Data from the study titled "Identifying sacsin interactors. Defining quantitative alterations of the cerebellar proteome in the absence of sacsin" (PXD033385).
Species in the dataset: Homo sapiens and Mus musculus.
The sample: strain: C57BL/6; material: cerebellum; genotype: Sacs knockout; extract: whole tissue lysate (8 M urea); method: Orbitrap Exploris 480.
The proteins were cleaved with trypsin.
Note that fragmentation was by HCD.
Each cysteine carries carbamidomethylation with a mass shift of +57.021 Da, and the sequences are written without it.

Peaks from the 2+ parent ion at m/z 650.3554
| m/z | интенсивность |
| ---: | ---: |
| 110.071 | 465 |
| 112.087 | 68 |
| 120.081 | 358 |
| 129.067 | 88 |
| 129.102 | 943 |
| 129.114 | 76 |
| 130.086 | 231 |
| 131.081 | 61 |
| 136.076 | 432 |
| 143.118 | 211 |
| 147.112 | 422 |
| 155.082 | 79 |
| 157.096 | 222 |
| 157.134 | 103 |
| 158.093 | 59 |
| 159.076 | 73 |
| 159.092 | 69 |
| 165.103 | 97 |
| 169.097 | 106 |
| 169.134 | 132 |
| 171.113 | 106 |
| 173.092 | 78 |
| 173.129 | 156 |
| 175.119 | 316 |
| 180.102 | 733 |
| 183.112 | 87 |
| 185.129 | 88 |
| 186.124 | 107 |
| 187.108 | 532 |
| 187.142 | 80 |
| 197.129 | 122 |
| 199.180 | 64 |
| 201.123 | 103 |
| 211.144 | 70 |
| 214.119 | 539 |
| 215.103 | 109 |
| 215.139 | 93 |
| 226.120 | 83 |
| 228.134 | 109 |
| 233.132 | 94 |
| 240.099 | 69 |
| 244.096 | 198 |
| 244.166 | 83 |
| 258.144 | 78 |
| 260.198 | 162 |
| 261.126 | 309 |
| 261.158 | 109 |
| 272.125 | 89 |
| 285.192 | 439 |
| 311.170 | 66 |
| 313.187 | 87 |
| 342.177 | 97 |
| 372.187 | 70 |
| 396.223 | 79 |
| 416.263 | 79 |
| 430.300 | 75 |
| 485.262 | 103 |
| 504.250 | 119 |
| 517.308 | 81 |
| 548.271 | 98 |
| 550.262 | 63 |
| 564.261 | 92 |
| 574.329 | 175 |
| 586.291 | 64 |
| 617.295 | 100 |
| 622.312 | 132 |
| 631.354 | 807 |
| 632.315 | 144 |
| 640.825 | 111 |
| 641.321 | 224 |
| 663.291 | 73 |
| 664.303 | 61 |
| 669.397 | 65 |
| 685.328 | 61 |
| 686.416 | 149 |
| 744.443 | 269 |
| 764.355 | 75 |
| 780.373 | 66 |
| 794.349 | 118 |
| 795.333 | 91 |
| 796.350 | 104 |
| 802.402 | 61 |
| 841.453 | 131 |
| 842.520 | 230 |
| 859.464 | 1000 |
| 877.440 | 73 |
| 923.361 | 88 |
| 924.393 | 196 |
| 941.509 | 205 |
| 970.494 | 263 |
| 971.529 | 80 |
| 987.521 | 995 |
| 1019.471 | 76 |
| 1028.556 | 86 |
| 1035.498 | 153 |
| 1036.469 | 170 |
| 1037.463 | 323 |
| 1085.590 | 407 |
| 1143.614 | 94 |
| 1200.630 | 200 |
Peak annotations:
175.12,y1
416.26,y4
517.31,y5
574.33,y6
631.35,y7
744.44,y8
859.46,y9
987.52,y10
1143.61,y12
1200.63,y13
157.10,b2
214.12,b3
313.19,b4
158.09,y1-NH3
841.45,y9-H2O
970.49,y10-NH3
485.26,y10-H2O++
129.10,a2
186.12,a3
285.19,a4
228.13,int(LGG)
342.18,int(GGVQ)
112.09,Imm-R-NH3
129.11,Imm-R
Matches:
- VGGVQS[+27.9949]LGGTGALR: highly likely
Modified residues: formylation on S6 | Formula: C54H94N18O19 | Theoretical neutral mass: 1298.6943 Da | Intensity explained: 40% | Bond coverage: 11 of 13 | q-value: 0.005 | Order taken from the database: G11-L13